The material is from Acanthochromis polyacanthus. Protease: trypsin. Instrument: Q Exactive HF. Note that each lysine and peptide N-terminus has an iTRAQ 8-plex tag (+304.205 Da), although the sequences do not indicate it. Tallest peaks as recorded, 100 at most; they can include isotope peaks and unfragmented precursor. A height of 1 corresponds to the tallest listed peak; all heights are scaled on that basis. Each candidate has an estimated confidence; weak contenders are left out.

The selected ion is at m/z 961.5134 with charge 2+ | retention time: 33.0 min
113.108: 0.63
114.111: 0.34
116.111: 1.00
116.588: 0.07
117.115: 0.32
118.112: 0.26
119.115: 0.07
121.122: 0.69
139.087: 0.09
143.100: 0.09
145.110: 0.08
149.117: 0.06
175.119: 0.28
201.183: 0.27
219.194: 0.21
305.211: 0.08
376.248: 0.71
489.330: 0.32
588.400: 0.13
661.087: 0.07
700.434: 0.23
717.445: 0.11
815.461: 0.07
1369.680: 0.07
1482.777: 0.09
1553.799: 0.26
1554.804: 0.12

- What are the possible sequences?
  ALVEM[Oxidation]QDDVAELLR (confidence 0.99)

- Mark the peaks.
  [(175.119, "y1"), (700.434, "y6"), (815.461, "y7"), (376.248, "b1"), (489.330, "b2"), (588.400, "b3"), (717.445, "b4"), (1482.777, "y13-CH4SO"), (305.211, "tag ion"), (113.108, "reporter"), (114.111, "reporter"), (116.111, "reporter"), (117.115, "reporter"), (118.112, "reporter"), (119.115, "reporter"), (121.122, "reporter")]

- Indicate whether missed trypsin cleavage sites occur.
  None.

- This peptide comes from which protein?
  Protein tweety homolog (A0A3Q1FKU4), residues 327 to 340; number of other genes with the same peptide: 1.